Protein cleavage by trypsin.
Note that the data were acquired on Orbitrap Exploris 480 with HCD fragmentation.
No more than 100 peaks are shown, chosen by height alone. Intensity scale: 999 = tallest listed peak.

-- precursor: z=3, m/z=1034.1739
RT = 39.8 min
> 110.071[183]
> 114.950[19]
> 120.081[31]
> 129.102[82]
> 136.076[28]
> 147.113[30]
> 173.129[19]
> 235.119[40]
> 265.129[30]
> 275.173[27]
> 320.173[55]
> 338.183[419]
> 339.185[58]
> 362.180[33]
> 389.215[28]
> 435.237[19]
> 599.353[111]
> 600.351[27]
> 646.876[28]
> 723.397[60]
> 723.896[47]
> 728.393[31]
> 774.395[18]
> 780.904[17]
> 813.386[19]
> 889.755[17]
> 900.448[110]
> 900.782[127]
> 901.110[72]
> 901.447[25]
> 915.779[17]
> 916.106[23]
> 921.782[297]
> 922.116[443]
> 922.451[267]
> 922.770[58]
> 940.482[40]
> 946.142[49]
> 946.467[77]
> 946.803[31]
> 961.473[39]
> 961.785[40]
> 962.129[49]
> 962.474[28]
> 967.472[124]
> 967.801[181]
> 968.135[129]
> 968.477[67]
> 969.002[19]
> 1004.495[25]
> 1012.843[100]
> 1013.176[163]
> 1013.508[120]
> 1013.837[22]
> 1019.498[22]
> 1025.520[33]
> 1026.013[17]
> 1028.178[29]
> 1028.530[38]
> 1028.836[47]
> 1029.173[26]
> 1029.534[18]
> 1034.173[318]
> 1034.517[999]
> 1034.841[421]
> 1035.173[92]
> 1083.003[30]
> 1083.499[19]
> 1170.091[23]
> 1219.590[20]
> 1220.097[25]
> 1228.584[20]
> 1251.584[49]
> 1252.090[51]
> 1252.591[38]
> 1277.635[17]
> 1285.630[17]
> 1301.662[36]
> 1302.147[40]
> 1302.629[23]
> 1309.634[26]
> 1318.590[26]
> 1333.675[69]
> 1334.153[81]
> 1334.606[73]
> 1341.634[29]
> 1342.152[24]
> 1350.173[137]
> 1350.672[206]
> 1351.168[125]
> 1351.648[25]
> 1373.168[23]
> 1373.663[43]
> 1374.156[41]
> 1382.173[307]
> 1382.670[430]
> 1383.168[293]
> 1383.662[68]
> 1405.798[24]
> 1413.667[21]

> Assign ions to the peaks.
y1 +K 147.113; y3 +GA 275.173; y4 +N 389.215; y6 +PL 599.353; y7 +E 728.393; y13²⁺ 723.397; y14²⁺ +D 780.904; y21²⁺ 1228.584; y24²⁺ +PPL 1382.173; y24³⁺ 921.782; y25³⁺ +H 967.472; b3 +TVH 338.183; b4 +P 435.237; b21²⁺ 1251.584; b24²⁺ +PLN 1413.667; y1-H2O 129.102; y21-H2O²⁺ 1219.590; y24-CH4SO²⁺ 1350.173; y24-H2O²⁺ 1373.168; y24-NH3²⁺ 1373.663; b3-H2O 320.173; a2 173.129; precursor-CH4SO³⁺ 1012.843; precursor-H2O³⁺ 1028.178; precursor³⁺ 1034.173; int(HP) 235.119; imm H 110.071; imm F 120.081; imm Y 136.076; b3 M+1 339.185; y6 M+1 600.351; y13²⁺ M+1 723.896; y24³⁺ M+1 922.116; y24³⁺ M+2 922.451; y25³⁺ M+1 967.801; y25³⁺ M+2 968.135; y25³⁺ M+3 968.477; precursor-CH4SO³⁺ M+1 1013.176; precursor-CH4SO³⁺ M+2 1013.508; precursor-CH4SO³⁺ M+3 1013.837; y21-H2O²⁺ M+1 1220.097; b21²⁺ M+1 1252.090; b21²⁺ M+2 1252.591; y24-CH4SO²⁺ M+1 1350.672; y24-CH4SO²⁺ M+2 1351.168; y24-NH3²⁺ M+1 1374.156; y24²⁺ M+1 1382.670; y24²⁺ M+2 1383.168; y24²⁺ M+3 1383.662

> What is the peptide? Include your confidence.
{"TVHPPLEEM[Oxidation]DFVEDYARDLVEPLNGAK": "high"}